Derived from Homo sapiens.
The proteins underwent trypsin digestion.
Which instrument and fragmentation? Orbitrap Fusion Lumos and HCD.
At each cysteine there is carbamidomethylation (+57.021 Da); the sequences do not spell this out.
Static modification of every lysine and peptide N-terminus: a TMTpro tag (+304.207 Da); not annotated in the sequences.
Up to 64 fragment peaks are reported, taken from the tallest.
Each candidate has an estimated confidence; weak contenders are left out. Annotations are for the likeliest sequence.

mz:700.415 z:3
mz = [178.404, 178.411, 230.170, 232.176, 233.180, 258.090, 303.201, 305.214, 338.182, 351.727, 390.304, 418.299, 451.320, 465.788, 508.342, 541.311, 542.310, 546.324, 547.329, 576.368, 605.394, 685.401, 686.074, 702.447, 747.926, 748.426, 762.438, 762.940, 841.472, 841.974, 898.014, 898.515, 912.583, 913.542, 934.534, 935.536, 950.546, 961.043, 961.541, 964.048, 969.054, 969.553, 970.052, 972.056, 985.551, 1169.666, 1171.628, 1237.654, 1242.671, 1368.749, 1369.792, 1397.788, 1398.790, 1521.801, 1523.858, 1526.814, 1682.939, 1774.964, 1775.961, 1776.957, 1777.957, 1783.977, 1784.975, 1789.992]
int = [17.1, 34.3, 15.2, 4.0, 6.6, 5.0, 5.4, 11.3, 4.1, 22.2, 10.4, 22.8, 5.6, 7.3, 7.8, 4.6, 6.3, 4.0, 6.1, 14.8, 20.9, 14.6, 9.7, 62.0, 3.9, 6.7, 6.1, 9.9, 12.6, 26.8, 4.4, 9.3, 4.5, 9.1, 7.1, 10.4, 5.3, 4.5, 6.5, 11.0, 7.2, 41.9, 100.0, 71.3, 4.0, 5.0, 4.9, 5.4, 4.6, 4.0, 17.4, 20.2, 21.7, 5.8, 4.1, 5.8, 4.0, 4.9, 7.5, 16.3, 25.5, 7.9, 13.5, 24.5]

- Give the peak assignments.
  y1 +K 451.320; y2 +G 508.342; y3 +P 605.394; y3++ 303.201; y4 +P 702.447; y4++ 351.727; y6 +PL 912.583; y8 +PC 1169.666; y11 +PTR 1523.858; y11++ 762.438; y12+++ +T 542.310; y13++ +G 841.472; b1 +I 418.299; b3 +GT 576.368; b6++ +PTR 465.788; b10 1397.788; b11++ +P 747.926; b6-NH3 913.542; a1 390.304; a10 1369.792; whole tag 305.214; b11++ iso1 748.426; y11++ iso1 762.940; b10 iso1 1398.790

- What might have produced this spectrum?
  IGTPTRPCPLPPGK
ID confidence: almost certain